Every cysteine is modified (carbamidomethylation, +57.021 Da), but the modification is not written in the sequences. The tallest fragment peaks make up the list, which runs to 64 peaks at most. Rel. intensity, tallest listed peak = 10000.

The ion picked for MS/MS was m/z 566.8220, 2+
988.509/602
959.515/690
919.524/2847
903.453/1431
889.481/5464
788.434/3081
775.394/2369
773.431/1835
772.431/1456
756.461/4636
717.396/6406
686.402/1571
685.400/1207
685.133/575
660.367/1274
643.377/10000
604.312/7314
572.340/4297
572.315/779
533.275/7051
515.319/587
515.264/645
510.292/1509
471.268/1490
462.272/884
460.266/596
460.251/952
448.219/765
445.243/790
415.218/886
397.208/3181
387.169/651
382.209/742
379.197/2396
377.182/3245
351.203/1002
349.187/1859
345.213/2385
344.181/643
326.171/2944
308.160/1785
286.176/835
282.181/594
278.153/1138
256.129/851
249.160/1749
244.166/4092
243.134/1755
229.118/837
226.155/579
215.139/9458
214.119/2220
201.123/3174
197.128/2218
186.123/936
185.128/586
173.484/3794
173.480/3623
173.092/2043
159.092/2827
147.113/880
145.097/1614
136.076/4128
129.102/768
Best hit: GGVYIAGGITPK (confident, 99%)
Modifications: none | Formula: C52H85N13O15 | Share of listed intensity explained: 36% | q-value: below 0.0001 | Species: Chlamydomonas reinhardtii
Explained peaks: 129.102 (y1-H2O), 136.076 (imm. Y), 147.113 (y1), 186.123 (a3), 214.119 (b3), 226.155 (y2-H2O), 244.166 (y2), 345.213 (y3), 349.187 (a4), 377.182 (b4), 460.266 (y9++), 515.319 (y5), 572.340 (y6), 643.377 (y7), 756.461 (y8), 788.434 (b9), 889.481 (b10), 919.524 (y9)
Probably co-isolated: EITALAPSAMK, charge 2, m/z 566.31; its peaks: 243.134 (b2), 278.153 (y2), 344.181 (b3), 415.218 (b4), 533.275 (y5), 604.312 (y6), 717.396 (y7)

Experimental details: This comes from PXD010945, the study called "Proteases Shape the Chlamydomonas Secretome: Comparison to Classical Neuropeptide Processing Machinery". Species: Chlamydomonas reinhardtii. Conditions of this sample: material: soluble secretome of mating gametes; extract: SDS-PAGE gel slice, tryptic digest. Peptides were generated by digestion with trypsin. Fragment spectra were generated by HCD and measured on Orbitrap Fusion.